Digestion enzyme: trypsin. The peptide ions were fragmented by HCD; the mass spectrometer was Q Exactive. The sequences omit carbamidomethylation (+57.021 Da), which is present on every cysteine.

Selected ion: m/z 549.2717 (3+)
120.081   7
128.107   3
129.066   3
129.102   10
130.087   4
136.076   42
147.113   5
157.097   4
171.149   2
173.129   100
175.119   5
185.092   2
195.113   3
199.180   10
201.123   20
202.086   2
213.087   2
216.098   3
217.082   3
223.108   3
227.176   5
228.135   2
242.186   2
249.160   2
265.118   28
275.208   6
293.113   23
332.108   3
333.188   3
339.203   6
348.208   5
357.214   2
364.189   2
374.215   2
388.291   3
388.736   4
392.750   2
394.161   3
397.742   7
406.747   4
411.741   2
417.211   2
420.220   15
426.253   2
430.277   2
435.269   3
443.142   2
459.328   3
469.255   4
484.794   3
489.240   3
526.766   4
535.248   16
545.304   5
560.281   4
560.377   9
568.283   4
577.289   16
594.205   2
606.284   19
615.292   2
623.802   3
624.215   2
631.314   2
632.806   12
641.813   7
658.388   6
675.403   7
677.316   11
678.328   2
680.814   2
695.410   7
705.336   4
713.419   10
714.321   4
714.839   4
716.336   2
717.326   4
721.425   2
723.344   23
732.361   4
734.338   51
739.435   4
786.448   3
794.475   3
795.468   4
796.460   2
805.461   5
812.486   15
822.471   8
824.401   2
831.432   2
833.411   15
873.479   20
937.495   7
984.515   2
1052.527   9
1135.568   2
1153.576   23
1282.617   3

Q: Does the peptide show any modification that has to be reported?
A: No, there is none to report.

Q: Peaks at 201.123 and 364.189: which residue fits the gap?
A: The observed gap, 163.066, agrees with the residue mass of tyrosine (Y), 163.063.

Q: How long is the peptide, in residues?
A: A total of 14 residues.

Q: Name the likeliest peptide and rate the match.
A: SLYETDDFDTALKK
Assignment confidence: 99%
Other possibilities: none

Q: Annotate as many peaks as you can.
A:
mz,ion
120.081,F immonium
129.102,y1-H2O
130.087,y1-NH3
136.076,Y immonium
147.113,y1
173.129,a2
201.123,b2
217.082,internal TD
242.186,internal LK
265.118,internal YE-CO
275.208,y2
293.113,internal YE
332.108,internal TDD
364.189,b3
388.291,y3
394.161,internal YET
411.741,y7++
459.328,y4
469.255,y8++
526.766,y9++
560.377,y5
568.283,y10-H2O++
577.289,y10++
632.806,y11-H2O++
641.813,y11++
675.403,y6
723.344,y12++
822.471,y7
937.495,y8
1052.527,y9
1135.568,y10-H2O
1153.576,y10
1282.617,y11

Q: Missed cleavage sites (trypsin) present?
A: Count: 1. Location: after K13.

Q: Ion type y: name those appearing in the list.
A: y1, y2, y3, y4, y5, y6, y7, y8, y9, y10, y11 and y12.